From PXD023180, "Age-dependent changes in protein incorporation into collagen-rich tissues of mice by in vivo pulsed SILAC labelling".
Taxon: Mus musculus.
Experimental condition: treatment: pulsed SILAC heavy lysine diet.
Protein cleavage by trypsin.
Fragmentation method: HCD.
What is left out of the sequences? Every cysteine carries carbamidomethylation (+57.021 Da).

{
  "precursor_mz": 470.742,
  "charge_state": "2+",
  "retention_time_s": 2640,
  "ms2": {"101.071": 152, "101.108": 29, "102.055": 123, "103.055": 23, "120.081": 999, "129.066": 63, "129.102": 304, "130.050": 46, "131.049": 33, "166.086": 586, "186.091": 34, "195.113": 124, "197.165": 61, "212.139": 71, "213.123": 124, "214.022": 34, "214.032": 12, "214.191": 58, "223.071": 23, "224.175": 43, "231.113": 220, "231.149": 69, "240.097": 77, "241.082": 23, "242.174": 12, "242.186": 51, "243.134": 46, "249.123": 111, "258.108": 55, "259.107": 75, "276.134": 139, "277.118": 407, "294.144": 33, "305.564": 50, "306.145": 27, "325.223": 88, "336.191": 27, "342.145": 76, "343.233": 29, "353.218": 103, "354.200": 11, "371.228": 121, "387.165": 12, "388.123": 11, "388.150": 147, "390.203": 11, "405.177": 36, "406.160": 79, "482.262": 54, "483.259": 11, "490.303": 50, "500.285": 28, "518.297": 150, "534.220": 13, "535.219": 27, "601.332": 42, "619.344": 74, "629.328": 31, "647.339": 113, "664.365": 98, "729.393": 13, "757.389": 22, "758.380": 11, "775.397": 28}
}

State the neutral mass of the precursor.
The expression (m/z − 1.00728) × 2 evaluates to 939.469 Da.

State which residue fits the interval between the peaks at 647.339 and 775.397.
Subtraction gives 128.058, which matches the residue mass of glutamine (Q) (128.059).

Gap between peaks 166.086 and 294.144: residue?
The gap is 128.058, which matches glutamine (Q), residue mass 128.059.

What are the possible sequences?
KIEFEQF
How sure: near certain, 98%
Other candidates: n/a

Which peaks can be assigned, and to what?
ion	m/z
Imm-F	120.081
y1	166.086
y2-NH3	277.118
Imm-Q	101.071
b4	518.297
y2-H2O	276.134
Imm-E	102.055
b3	371.228
b5	647.339
b3-H2O	353.218
y3-NH3	406.160
int(EQ-H2O)	240.097
a5	619.344
a2	214.191
int(EQ)	258.108
b2	242.186
a4	490.303
int(IE)	243.134
b2-H2O	224.175
y3-H2O	405.177
y2	294.144
b5-H2O	629.328
a3	343.233
a1	101.108
b4-H2O	500.285
b6	775.397
b6-H2O	757.389
int(EFEQ)	534.220
b3-NH3	354.200
int(IEF)	390.203

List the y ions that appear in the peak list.
y1 and y2.